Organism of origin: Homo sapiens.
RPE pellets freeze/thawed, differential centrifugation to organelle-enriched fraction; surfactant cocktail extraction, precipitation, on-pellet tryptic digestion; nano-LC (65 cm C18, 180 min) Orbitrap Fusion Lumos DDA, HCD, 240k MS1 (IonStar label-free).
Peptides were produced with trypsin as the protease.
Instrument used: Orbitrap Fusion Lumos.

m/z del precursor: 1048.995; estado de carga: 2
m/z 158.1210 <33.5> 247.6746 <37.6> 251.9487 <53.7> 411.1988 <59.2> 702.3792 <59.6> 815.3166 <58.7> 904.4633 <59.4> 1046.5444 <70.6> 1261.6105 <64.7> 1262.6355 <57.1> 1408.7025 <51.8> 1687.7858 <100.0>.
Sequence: GPNAAYDFSQAATTGELAANK, 90%
Formula: C90H137N25O33
Theoretical neutral mass: 2095.9811 Da
Intensity explained: 43%
Cleavages seen: 5 of 20
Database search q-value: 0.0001
Protein: Melanoma-associated antigen D1 (MAGED1, Q9Y5V3)
Location: 121-141
Species: Homo sapiens
Measured neutral mass: 2095.975 Da
Fragment matches: 411.20 = b5; 702.38 = y7; 904.46 = y9; 1046.54 = y11; 1408.70 = y14